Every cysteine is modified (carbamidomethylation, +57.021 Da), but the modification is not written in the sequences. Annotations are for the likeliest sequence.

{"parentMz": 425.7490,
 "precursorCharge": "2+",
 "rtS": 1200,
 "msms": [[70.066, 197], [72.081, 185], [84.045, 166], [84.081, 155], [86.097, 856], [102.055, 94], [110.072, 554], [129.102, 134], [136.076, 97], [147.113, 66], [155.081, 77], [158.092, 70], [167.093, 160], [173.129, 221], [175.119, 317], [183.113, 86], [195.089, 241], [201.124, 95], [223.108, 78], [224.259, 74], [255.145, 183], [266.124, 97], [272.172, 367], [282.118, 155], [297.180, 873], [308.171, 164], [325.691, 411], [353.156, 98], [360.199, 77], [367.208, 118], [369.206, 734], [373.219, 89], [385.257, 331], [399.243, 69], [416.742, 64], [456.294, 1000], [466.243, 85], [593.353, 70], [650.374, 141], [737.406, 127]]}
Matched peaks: 175.119 [y1 +R], 272.172 [y2 +P], 385.257 [y3 +I], 456.294 [y4 +A], 593.353 [y5 +H], 297.180 [y5^2], 650.374 [y6 +G], 325.691 [y6^2], 737.406 [y7 +S], 369.206 [y7^2], 201.124 [b2 +LS], 466.243 [b5 +GHA], 158.092 [y1-NH3], 255.145 [y2-NH3], 360.199 [y7-H2O^2], 183.113 [b2-H2O], 173.129 [a2], 416.742 [precursor-H2O^2], 167.093 [internal-GH-CO], 195.089 [internal-GH], 266.124 [internal-GHA], 282.118 [internal-SGH], 353.156 [internal-SGHA], 70.066 [immonium P], 86.097 [immonium L/I], 110.072 [immonium H]
Best match: LSGHAIPR - 0.99
Calculated monoisotopic mass: 849.4821 Da
Share of listed intensity explained: 83%
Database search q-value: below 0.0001
Precursor neutral mass: 849.483 Da

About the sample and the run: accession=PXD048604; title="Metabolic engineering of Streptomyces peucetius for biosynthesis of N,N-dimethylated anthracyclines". The sample analysed here came from Streptomyces peucetius subsp. caesius. The proteins underwent trypsin digestion. Fragment spectra were generated by HCD and measured on Q Exactive HF.